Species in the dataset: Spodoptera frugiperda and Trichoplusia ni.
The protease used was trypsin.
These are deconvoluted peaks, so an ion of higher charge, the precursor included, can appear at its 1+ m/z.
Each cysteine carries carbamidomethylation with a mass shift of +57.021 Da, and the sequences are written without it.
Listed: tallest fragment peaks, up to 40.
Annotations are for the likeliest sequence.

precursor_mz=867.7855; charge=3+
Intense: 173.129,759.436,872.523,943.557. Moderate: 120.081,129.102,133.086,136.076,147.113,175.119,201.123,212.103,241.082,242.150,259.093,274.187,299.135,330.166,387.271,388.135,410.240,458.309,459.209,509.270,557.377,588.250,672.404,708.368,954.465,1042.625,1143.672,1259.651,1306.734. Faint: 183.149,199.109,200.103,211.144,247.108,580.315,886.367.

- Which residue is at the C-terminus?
  R = arginine.

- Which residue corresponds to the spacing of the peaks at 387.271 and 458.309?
  Subtraction gives 71.038, which matches the residue mass of alanine (A) (71.037).

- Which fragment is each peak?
  Y immonium 136.076, a2 173.129, y1 175.119, int(PL-CO) 183.149, int(AQ) 200.103, b2 201.123, int(PL) 211.144, int(PN) 212.103, int(EE-H2O) 241.082, int(EE) 259.093, y2 274.187, int(PNS) 299.135, b3 330.166, y3 387.271, int(EEE) 388.135, int(PLAQ) 410.240, y4 458.309, b4 459.209, int(PNSPL) 509.270, y5 557.377, b5 588.250, y6 672.404, y7 759.436, y8 872.523, y9 943.557, y10 1042.625, y11 1143.672, y12 1306.734

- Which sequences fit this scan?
  SLEEEPNSPLAQYTVALSDVALVR
Reliability: 0.99